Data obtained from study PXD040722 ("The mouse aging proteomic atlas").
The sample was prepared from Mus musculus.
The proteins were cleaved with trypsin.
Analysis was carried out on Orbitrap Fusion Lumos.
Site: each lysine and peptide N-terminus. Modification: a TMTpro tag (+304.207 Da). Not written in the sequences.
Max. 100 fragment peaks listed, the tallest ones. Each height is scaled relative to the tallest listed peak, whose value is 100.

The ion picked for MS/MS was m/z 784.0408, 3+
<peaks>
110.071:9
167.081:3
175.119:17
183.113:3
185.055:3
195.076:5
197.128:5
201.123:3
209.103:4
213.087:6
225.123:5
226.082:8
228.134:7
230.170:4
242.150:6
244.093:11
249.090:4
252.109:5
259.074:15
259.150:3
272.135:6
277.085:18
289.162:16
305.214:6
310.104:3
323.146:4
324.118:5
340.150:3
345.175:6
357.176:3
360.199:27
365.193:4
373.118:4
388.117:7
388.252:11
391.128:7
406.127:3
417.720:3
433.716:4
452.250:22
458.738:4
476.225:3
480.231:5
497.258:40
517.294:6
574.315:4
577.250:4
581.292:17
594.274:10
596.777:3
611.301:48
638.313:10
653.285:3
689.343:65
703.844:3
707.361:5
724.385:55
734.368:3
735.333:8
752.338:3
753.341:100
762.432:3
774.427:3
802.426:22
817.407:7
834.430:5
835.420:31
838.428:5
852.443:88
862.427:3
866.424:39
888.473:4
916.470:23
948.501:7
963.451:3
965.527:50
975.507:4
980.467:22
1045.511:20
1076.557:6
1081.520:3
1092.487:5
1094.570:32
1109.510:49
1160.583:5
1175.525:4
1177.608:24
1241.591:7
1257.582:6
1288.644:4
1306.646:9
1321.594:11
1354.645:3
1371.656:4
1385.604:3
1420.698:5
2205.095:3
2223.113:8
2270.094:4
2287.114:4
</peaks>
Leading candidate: M[+15.9949]EGDLNEM[+15.9949]EIQLNHANR, probability 99%
Modified residues: oxidation on M1 and oxidation on M8
Molecular formula: C89[13C]7H157N27[15N]2O35S2
Theoretical neutral mass: 2349.1014 Da
Intensity explained: 85%
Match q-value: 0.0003
Residues the ladder does not order: none
Explained peaks:
* 753.341 = b4+
* 852.443 = y7+
* 689.343 = b4-CH4SO+
* 724.385 = y6+
* 965.527 = y8+
* 1109.510 = b7+
* 611.301 = y5+
* 497.258 = y4+
* 866.424 = b5+
* 1094.570 = y9+
* 835.420 = y7-NH3+
* 360.199 = y3+
* 1177.608 = y10-CH4SO+
* 916.470 = b6-CH4SO+
* 802.426 = b5-CH4SO+
* 980.467 = b6+
* 452.250 = b1+
* 1045.511 = b7-CH4SO+
* 277.085 = internal EM[+15.9949]
* 175.119 = y1+
* 581.292 = b2+
* 289.162 = y2+
* 259.074 = internal EM[+15.9949]-H2O
* 1321.594 = b9-CH4SO+
* 244.093 = internal NE
* 638.313 = b3+
* 594.274 = y5-NH3+
* 1306.646 = y11-CH4SO+
* 110.071 = imm(H)
* 735.333 = b4-H2O+
* 226.082 = internal NE-H2O
* 388.117 = internal EM[+15.9949]E-H2O
* 391.128 = internal NEM[+15.9949]
* 228.134 = internal LN
* 948.501 = y8-NH3+
* 242.150 = internal IQ
* 517.294 = b2-CH4SO+
* 1076.557 = y9-H2O+
* 272.135 = y2-NH3+
* 305.214 = tag ion
* 1420.698 = y12-CH4SO+
* 707.361 = y6-NH3+
* 480.231 = y4-NH3+
* 1092.487 = b7-NH3+
* 838.428 = a5+
* 252.109 = internal NH
* 249.090 = internal EM[+15.9949]-CO
* 209.103 = internal HA
* 323.146 = internal NHA
* 574.315 = b3-CH4SO+
* 365.193 = internal LNH
* 373.118 = internal NEM[+15.9949]-H2O
* 406.127 = internal EM[+15.9949]E
* 357.176 = internal LNE
* 1081.520 = a7+